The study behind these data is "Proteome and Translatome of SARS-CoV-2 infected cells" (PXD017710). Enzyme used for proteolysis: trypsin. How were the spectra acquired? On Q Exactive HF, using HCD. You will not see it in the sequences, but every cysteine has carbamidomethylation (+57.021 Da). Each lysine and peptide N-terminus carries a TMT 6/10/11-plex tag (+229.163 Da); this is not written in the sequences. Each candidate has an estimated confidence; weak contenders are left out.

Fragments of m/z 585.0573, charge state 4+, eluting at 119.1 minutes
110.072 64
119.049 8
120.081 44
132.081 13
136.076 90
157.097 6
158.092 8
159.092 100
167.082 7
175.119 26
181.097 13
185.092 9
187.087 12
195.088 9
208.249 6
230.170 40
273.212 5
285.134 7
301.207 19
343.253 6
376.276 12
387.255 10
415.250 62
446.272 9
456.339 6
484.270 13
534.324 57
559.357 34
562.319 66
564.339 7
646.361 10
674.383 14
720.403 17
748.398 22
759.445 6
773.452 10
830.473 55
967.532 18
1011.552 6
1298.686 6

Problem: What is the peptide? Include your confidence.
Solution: ANFWYQPSFHGVDLSALR
Match confidence: almost certain, 99%

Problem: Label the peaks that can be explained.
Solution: Imm-H at 110.072 | Imm-F at 120.081 | Imm-Y at 136.076 | internal GV at 157.097 | y1-NH3 at 158.092 | Imm-W at 159.092 | internal PS-H2O at 167.082 | y1 at 175.119 | internal PS at 185.092 | internal HG at 195.088 | intact tag at 230.170 | a1 at 273.212 | internal FH at 285.134 | b1 at 301.207 | a2 at 387.255 | b2 at 415.250 | y4 at 446.272 | y9++ at 484.270 | a3 at 534.324 | y5 at 559.357 | b3 at 562.319 | y6 at 674.383 | a4 at 720.403 | b4 at 748.398 | y7 at 773.452 | y8 at 830.473 | y9 at 967.532 | y12 at 1298.686

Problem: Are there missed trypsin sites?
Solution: No missed cleavages.

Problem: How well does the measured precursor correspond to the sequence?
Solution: From the calculated m/z, 585.0549, an error of +4.1 ppm follows.